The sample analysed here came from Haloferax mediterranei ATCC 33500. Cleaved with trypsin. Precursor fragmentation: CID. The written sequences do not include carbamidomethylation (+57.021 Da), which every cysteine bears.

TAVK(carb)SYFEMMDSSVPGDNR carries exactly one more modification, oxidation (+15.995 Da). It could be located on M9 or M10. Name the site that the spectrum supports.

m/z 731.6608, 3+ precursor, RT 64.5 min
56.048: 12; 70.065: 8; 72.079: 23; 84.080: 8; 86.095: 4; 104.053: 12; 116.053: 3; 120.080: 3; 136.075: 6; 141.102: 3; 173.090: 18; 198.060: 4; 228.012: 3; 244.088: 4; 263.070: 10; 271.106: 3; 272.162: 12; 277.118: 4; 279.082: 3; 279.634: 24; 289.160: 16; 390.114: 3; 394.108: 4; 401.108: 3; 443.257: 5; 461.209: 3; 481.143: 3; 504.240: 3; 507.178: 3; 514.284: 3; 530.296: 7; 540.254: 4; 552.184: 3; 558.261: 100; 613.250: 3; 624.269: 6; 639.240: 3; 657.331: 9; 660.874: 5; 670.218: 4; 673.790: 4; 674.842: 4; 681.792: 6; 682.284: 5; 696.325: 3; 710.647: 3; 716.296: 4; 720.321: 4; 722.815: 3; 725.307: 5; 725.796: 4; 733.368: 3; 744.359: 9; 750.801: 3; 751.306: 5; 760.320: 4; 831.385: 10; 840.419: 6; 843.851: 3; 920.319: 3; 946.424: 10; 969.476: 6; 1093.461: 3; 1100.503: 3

For y10 at 1093.461 and b9 at 1100.503, M10 gives a match and placement on M9 gives none. TAVK(carb)SYFEMM(ox)DSSVPGDNR, with M10 as the site.

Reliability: 85%
Ion assignments: 70.065 imm(P), 72.079 imm(V), 104.053 imm(M), 120.080 imm(F), 136.075 imm(Y), 173.090 b2, 263.070 internal M(ox)D, 272.162 b3, 277.118 internal FE, 279.082 internal MM(ox), 279.634 y5++, 289.160 y2, 394.108 internal MM(ox)D, 443.257 b4, 461.209 y4, 481.143 internal MM(ox)DS, 530.296 b5, 540.254 y5-H2O, 558.261 y5, 624.269 b10++, 657.331 y6, 681.792 b11++, 716.296 b12-H2O++, 725.307 b12++, 744.359 y7, 750.801 y13++, 751.306 y13++ iso1, 760.320 b13-NH3++, 831.385 y8, 840.419 b7, 946.424 y9, 969.476 b8, 1093.461 y10, 1100.503 b9